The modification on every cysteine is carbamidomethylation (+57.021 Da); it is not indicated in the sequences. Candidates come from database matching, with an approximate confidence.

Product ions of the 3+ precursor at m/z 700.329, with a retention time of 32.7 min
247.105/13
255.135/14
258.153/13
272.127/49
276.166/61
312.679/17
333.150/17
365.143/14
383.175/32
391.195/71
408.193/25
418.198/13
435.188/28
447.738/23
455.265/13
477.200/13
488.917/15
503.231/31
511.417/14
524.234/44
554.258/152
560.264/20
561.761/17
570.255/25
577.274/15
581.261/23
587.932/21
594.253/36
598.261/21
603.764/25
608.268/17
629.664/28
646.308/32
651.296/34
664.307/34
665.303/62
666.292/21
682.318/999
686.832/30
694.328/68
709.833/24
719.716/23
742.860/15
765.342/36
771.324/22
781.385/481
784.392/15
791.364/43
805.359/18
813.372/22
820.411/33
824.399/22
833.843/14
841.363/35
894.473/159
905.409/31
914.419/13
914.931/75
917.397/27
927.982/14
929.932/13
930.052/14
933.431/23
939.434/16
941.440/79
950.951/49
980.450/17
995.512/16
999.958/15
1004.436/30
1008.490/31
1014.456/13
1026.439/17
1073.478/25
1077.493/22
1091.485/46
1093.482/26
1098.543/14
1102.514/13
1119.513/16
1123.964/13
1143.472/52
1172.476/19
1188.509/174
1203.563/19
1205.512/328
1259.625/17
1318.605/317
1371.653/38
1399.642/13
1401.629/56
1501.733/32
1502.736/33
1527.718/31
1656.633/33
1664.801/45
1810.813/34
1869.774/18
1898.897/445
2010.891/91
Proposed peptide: AEAYYKDYSNLVQYDTR
Match probability: 99%
Molecular formula: C94H135N23O32; Calculated mass: 2097.9643 Da; Bonds covered: 14 of 16; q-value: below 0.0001; From protein: Outer membrane cobalamin receptor protein (SAMN05444388_102490, A0A1M5JE59); Position in protein: 518-534; Stretches of unproven order: K6-D7, T16-R17
Peak annotations: 258.153 y2-18, 272.127 b3, 276.166 y2, 333.150 y5-17^2, 391.195 y3, 435.188 b4, 447.738 y7^2, 455.265 int(NLVQ), 554.258 y4, 570.255 a5, 594.253 b10-18^2, 598.261 b5, 651.296 b11-17^2, 664.307 y5-18, 682.318 y5, 694.328 p-18^3, 742.860 y12-17^2, 781.385 y6, 824.399 y13-17^2, 841.363 b7, 894.473 y7, 914.419 y14^2, 941.440 y15-17^2, 1004.436 b8, 1014.456 y16^2, 1073.478 b9-18, 1091.485 b9, 1205.512 b10, 1318.605 b11, 1399.642 b12-18, 1501.733 y12, 1502.736 y12 isotope, 1527.718 b13-18, 1664.801 y13, 1810.813 y14-17, 1898.897 y15, 2010.891 y16-17

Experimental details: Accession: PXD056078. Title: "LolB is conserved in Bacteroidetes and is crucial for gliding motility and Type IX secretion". Sample from Flavobacterium johnsoniae. The digestion used trypsin. Spectra were acquired on timsTOF Pro.